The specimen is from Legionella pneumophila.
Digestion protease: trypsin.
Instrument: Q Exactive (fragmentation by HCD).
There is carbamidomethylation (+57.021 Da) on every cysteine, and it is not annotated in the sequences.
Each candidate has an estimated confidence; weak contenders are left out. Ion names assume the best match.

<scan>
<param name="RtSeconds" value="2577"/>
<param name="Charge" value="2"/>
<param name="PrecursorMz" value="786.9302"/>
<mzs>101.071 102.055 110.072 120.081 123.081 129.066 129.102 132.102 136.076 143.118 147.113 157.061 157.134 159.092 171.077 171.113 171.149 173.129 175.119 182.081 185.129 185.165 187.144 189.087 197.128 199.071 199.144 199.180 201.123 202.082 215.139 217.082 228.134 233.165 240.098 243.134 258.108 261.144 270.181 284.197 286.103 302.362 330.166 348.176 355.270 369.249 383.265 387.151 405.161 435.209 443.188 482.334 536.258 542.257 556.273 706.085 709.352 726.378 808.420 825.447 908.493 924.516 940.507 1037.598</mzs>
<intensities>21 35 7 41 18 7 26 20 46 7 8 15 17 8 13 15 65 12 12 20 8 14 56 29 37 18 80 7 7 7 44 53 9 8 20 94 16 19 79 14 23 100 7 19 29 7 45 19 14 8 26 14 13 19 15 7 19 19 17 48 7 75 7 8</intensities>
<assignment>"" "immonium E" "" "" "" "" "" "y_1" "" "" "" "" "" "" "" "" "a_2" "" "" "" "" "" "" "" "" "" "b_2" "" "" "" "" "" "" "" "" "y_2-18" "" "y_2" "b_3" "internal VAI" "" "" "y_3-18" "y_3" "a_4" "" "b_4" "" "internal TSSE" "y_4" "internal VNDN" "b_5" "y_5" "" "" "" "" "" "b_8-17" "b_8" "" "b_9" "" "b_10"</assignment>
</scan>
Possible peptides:
1. VVAIVNDNVITSSEL [high]
Modifications: none; Chemical formula: C68H117N17O25; Precursor mass error: +3.3 ppm; Cleavages seen: 11 of 14; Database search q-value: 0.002; Source protein: Chaperone SurA (surA, Q5ZYR3); Taxon: Legionella pneumophila; Measured neutral mass: 1571.846 Da; Termini: one end was not made by the enzyme